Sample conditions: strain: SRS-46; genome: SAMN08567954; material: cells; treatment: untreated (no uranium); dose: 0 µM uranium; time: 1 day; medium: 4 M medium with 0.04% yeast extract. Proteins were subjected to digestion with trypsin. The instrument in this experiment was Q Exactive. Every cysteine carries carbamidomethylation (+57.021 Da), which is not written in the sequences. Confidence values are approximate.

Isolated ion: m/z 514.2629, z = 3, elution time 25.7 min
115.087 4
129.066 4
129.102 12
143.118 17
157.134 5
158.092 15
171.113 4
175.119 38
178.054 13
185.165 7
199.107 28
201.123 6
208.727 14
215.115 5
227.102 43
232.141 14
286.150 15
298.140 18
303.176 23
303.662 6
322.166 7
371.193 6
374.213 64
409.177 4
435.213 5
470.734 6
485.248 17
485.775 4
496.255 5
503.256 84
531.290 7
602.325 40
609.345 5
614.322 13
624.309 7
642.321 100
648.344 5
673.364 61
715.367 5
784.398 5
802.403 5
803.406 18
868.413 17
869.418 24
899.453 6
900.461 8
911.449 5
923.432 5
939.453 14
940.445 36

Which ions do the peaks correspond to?
175.119 y1 +R | 232.141 y2 +G | 303.176 y3 +A | 374.213 y4 +A | 503.256 y5 +E | 602.325 y6 +V | 673.364 y7 +A | 802.403 y8 +E | 899.453 y9 +P | 286.150 b2 +ER | 642.321 b5 +VEQ | 868.413 b7 +PE | 939.453 b8 +A | 158.092 y1-NH3 | 215.115 y2-NH3 | 485.248 y5-H2O | 784.398 y8-H2O | 496.255 b4-H2O | 624.309 b5-H2O | 614.322 a5 | 911.449 a8 | 129.066 int AG | 143.118 int AV-CO | 171.113 int AV | 199.107 int PE-CO | 227.102 int PE | 298.140 int PEA | 371.193 int AVEA

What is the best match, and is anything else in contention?
ERVEQPEAVEAAGR - near certain